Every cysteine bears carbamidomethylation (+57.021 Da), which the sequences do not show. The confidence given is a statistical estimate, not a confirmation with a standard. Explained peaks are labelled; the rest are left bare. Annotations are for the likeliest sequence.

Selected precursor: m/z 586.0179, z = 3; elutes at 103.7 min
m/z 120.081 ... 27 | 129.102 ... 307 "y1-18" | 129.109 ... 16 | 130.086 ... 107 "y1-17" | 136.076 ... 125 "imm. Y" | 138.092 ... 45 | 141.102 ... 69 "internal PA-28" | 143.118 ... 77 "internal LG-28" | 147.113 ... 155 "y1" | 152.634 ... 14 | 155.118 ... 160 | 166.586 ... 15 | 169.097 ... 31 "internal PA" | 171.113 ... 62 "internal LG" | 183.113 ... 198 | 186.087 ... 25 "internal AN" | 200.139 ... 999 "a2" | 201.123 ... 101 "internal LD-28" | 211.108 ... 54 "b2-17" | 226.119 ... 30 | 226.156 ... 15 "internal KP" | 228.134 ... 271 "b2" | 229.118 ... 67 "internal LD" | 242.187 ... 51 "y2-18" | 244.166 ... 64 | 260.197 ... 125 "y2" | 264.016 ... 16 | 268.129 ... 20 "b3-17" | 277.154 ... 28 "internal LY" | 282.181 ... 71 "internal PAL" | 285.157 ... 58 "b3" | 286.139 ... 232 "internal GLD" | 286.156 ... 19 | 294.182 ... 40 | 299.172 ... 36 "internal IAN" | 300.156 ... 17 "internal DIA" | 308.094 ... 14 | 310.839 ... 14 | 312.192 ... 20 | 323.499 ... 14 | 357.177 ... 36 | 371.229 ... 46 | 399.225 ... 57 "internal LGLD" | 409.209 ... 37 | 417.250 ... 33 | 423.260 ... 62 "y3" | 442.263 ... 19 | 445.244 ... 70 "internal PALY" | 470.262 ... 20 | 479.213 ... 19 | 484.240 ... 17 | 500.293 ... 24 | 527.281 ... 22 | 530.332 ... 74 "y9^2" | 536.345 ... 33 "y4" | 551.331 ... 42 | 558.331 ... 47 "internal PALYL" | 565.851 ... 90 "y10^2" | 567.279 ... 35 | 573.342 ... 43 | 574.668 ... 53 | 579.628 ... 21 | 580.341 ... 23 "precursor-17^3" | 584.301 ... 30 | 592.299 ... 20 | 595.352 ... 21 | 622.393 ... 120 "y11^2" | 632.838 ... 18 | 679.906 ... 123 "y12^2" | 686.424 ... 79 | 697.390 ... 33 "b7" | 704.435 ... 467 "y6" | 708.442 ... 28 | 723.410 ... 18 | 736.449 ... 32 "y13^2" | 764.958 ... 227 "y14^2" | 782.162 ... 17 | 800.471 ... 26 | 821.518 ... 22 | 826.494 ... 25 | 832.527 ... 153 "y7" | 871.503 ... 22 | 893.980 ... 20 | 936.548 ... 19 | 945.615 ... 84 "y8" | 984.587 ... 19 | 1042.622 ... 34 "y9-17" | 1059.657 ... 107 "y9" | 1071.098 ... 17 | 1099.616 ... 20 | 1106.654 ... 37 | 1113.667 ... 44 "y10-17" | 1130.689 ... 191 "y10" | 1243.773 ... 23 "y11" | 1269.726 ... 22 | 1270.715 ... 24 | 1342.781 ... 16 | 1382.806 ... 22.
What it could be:
* NLGLDIANLKPALYLK: 0.99
Formula: C82H138N20O22
Precursor error: +1.4 ppm
Explained intensity: 75%
Cleavages seen: 13 of 15
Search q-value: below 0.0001
Observed mass: 1755.032 Da
Stretches of unproven order: N1-L2, P11-A12

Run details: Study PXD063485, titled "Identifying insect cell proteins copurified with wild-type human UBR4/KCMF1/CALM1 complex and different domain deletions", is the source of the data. This one is from Trichoplusia ni. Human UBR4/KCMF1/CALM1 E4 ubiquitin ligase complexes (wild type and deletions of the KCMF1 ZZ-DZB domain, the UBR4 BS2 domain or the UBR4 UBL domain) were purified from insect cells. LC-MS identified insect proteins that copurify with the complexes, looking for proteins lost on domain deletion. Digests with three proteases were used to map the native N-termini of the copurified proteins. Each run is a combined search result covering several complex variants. Experimental condition: strain: High Five cells; material: purified recombinant human UBR4/KCMF1/CALM1 complex with copurified insect proteins; extract: HisTrap affinity and size-exclusion purification. The peptides come from proteins digested with trypsin. The instrument in this experiment was Orbitrap Exploris 480; ions were fragmented by HCD.